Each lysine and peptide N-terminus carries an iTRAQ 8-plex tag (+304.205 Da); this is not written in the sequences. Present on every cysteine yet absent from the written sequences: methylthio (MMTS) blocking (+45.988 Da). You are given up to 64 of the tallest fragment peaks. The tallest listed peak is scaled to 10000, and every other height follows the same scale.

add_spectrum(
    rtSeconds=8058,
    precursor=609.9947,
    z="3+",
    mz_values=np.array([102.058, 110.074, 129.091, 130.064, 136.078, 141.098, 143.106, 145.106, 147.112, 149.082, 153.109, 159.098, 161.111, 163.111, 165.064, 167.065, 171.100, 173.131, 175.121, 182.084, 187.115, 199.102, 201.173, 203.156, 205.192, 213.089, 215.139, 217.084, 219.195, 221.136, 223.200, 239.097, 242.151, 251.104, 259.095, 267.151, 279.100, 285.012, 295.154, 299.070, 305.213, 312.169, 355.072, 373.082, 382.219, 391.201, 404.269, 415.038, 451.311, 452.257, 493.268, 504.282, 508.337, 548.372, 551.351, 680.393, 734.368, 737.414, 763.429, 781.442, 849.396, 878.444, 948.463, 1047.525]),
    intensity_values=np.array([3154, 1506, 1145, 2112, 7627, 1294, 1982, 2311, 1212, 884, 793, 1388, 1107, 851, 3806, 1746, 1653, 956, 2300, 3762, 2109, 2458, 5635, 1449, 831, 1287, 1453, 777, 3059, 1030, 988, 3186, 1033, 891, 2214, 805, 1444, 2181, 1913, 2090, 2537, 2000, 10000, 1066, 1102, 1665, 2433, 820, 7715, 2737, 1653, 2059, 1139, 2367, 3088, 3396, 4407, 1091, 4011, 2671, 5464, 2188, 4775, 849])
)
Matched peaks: y(1) 175.121 | whole tag 305.213 | y(3) 391.201 | y(4) 504.282 | b(2) 551.351 | b(3) 680.393 | y(6) 734.368 | b(4)-H2O 763.429 | b(4) 781.442 | y(7) 849.396 | y(8) 948.463 | y(9) 1047.525
Peptide candidates:
  FVETVVDTELSQ(+0.98)R (98%)
Modified residues: deamidation on Q12
Share of listed intensity explained: 25%
Cleavages seen: 9 of 12
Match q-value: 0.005
Measured neutral mass: 1826.962 Da

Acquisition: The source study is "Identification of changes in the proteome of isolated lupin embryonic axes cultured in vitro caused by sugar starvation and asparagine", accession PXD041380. Species listed for the study: Lupinus albus and Lupinus mutabilis. Conditions of this sample: material: embryonic axes; time: 96 h in vitro culture; medium: Heller medium. Digest: trypsin. The peptides were measured on Q Exactive.